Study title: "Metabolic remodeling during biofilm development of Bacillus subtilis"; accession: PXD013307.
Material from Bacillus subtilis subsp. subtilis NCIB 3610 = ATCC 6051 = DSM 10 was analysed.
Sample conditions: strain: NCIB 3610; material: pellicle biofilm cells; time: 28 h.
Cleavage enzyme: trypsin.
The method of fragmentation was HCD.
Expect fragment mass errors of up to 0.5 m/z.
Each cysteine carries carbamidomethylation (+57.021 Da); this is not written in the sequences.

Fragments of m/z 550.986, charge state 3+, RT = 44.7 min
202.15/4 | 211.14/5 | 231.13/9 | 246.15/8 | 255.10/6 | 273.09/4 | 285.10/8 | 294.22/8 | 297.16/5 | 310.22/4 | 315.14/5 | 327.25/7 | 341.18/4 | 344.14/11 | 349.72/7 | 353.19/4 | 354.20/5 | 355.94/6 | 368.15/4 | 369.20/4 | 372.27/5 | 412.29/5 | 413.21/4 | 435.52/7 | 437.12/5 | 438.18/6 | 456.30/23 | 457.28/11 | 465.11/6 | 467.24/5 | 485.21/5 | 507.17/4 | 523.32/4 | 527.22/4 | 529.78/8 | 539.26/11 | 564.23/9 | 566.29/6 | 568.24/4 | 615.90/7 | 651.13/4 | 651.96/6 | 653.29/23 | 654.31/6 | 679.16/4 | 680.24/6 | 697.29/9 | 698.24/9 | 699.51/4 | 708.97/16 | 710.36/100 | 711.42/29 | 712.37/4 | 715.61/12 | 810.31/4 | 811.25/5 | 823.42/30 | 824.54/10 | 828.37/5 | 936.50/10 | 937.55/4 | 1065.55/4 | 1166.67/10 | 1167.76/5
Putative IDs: {"VANSITELIGNT[-18.0106]PIVK": "highly likely, 85%"}
PTMs: dehydration on T12
Chemical formula: C74H127N19O23
Monoisotopic mass: 1649.9352 Da
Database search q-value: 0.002
Order taken from the database: V1-N3, P13-I14, V15-K16
Fragment annotation: y2 (246.15), b3 (285.10), y3-H2O (341.18), a4 (344.14), b4-H2O (354.20), b4 (372.27), y8++ (412.29), y4 (456.30), b5-H2O (467.24), b5 (485.21), y5 (539.26), b6-H2O (568.24), y6 (653.29), y6 13C (654.31), b7-H2O (697.29), b7-NH3 (698.24), y7 (710.36), y7 13C (711.42), y8 (823.42), y8 13C (824.54), b8 (828.37), y9 (936.50), y9 13C (937.55), y10 (1065.55), y11 (1166.67), y11 13C (1167.76)